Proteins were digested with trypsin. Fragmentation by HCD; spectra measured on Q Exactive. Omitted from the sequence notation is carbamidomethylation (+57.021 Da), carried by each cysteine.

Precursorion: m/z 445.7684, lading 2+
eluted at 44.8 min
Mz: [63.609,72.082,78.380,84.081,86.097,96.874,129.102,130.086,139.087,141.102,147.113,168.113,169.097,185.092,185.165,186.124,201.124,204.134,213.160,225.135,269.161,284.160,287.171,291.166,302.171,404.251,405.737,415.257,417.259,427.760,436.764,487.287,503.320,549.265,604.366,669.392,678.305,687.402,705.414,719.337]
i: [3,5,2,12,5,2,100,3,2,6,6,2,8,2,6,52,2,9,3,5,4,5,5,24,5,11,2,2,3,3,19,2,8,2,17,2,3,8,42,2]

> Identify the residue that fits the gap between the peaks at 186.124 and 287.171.
Gap 101.047: threonine (T), residue mass 101.048.

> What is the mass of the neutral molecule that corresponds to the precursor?
Using (m/z − 1.00728) × 2, the mass is 889.522 Da.

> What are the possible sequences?
GKTTVISGK 0.99

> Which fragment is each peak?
[(72.082, "immonium V"), (84.081, "immonium K-NH3"), (86.097, "immonium L/I"), (129.102, "y1-H2O"), (130.086, "y1-NH3"), (147.113, "y1"), (168.113, "b2-H2O"), (169.097, "b2-NH3"), (185.165, "internal VI-CO"), (186.124, "b2"), (201.124, "internal TV"), (204.134, "y2"), (213.160, "internal VI"), (269.161, "b3-H2O"), (284.160, "internal TTV-H2O"), (287.171, "b3"), (291.166, "y3"), (302.171, "internal TTV"), (404.251, "y4"), (415.257, "internal TTVI"), (417.259, "y8²⁺"), (436.764, "precursor-H2O²⁺"), (487.287, "b5"), (503.320, "y5"), (604.366, "y6"), (669.392, "b7-H2O"), (687.402, "b7"), (705.414, "y7")]

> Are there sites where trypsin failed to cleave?
Missed cleavage count: 1; located after K2.

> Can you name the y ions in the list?
y1, y2, y3, y4, y5, y6, y7 and y8.

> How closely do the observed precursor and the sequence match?
We calculate m/z 445.7689, so the error is -1.2 ppm.